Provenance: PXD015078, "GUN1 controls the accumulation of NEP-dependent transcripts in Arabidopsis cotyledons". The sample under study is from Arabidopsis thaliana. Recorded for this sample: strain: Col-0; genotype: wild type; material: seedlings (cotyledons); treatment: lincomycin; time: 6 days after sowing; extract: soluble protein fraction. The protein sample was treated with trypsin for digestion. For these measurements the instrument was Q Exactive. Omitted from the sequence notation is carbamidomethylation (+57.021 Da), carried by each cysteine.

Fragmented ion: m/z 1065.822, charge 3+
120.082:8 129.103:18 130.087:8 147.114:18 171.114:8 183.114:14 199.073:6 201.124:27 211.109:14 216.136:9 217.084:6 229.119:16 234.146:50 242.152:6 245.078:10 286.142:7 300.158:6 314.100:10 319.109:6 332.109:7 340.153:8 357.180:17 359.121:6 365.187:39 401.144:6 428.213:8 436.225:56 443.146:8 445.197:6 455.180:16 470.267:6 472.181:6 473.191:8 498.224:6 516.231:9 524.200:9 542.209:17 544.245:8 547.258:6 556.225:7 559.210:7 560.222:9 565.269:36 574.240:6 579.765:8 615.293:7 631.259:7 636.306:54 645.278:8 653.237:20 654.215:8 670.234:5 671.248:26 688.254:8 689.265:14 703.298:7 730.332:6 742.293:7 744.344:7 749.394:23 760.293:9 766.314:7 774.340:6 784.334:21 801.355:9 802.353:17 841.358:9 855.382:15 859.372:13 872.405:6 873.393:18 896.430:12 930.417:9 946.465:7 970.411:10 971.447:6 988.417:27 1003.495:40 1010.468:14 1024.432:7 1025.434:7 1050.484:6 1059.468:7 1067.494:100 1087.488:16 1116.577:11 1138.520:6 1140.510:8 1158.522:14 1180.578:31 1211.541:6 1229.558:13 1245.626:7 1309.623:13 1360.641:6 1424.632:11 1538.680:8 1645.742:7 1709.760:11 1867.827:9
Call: EVEDSELADVAAVSAGNNDEIGNM[Oxidation]IAEAMSK (confidence 99%)
PTMs: oxidation on M24
Molecular formula: C129H211N35O55S2
Calculated mass: 3194.4231 Da
Bonds covered: 26 of 30
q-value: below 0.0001
From protein: Chaperonin 60 subunit beta 1, chloroplastic (CPN60B1, P21240)
Species: Arabidopsis thaliana
Order taken from the database: E1-V2, E3-D4, S14-A15, G16-N17
Fragment annotation:
m/z 129.103: y1-H2O
m/z 130.087: y1-NH3
m/z 147.114: y1
m/z 171.114: int VA
m/z 199.073: int SE-H2O
m/z 201.124: a2
m/z 211.109: b2-H2O
m/z 216.136: y2-H2O
m/z 217.084: int SE
m/z 229.119: b2
m/z 234.146: y2
m/z 242.152: int VAA
m/z 245.078: int ED
m/z 286.142: int ADV
m/z 300.158: int LAD
m/z 314.100: int EDS-H2O
m/z 319.109: int GNM[Oxidation]
m/z 332.109: int EDS
m/z 340.153: b3-H2O
m/z 357.180: int ADVA
m/z 359.121: int NDE
m/z 365.187: y3
m/z 401.144: int GNND
m/z 436.225: y4
m/z 445.197: a4
m/z 455.180: b4-H2O
m/z 473.191: b4
m/z 542.209: b5-H2O
m/z 547.258: y5-H2O
m/z 560.222: b5
m/z 565.269: y5
m/z 636.306: y6
m/z 671.248: b6-H2O
m/z 689.265: b6
m/z 749.394: y7
m/z 784.334: b7-H2O
m/z 802.353: b7
m/z 855.382: y16²⁺
m/z 873.393: b8
m/z 896.430: y8
m/z 970.411: b9-H2O
m/z 988.417: b9
m/z 1003.495: y10-CH4SO
m/z 1010.468: y9
m/z 1067.494: y10
m/z 1087.488: b10
m/z 1116.577: y11-CH4SO
m/z 1140.510: b11-H2O
m/z 1158.522: b11
m/z 1180.578: y11
m/z 1211.541: b12-H2O
m/z 1229.558: b12
m/z 1245.626: y12-CH4SO
m/z 1309.623: y12
m/z 1360.641: y13-CH4SO
m/z 1424.632: y13
m/z 1538.680: y14
m/z 1709.760: y16
m/z 1867.827: y18